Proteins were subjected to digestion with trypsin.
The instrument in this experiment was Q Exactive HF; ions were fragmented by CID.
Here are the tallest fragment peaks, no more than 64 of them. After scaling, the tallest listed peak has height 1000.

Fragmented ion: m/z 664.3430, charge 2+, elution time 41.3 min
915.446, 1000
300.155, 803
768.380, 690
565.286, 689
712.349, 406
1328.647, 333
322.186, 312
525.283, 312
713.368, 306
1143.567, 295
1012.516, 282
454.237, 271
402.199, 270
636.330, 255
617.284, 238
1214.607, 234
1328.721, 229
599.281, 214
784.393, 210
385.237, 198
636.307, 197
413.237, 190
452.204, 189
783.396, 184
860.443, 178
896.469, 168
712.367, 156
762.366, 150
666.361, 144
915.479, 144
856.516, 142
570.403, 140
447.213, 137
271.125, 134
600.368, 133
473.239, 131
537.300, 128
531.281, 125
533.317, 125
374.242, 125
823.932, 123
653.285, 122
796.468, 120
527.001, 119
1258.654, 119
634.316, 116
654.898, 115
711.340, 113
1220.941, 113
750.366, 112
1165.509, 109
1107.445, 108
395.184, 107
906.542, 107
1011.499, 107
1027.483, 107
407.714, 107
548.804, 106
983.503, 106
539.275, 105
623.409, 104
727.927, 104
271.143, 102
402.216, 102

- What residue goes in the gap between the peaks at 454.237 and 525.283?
  The gap comes to 71.046. The residue that fits is alanine (A), residue mass 71.037.

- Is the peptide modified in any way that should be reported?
  No, nothing to report.

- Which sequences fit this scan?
  LADLFGWAHLAN (99%)

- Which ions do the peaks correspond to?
  y4	454.237
y5	525.283
y7	768.380
y8	915.446
y10	1143.567
y11	1214.607
b3	300.155
b4	413.237
b9	1011.499
y11-NH3²⁺	599.281
int AHL	322.186
int WAH	395.184
int GWAH	452.204

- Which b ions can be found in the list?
  b3, b4 and b9.